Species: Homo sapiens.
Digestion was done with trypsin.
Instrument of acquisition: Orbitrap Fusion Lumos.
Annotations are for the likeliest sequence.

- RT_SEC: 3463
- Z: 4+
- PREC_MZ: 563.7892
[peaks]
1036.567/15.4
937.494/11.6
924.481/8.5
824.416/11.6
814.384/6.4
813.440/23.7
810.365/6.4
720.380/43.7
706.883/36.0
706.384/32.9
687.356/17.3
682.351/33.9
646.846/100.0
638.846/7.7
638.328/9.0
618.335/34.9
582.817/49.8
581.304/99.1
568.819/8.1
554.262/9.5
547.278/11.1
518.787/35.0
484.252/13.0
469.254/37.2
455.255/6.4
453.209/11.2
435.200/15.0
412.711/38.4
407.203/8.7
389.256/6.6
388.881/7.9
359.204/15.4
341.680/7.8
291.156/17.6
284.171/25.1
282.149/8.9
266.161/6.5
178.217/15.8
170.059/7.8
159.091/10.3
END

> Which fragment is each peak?
y2 284.171, y4 484.252, y5 581.304, y5++ 291.156, y6 682.351, y6++ 341.680, y7++ 407.203, b6 687.356, b7 824.416, b7++ 412.711, b8 937.494, b8++ 469.254, b9 1036.567, b9++ 518.787, b10++ 582.817, b10+++ 388.881, b11++ 618.335, b12++ 646.846, b13++ 720.380, y2-H2O 266.161, y5-H2O++ 282.149, b12-NH3++ 638.328, internal-PAEH 435.200

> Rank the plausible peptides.
RFPSAQHLVQAGFMTPAEHK 0.99

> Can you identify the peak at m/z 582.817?
m/z 582.817 is labelled b10++, which refers to the first 10 residues (RFPSAQHLVQ), charge 2+.

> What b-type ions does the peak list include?
b6, b7, b8, b9, b10, b11, b12 and b13.

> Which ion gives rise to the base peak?
The peak at m/z 646.846 is assigned to b12++, which represents the first 12 residues (RFPSAQHLVQAG), charge 2+.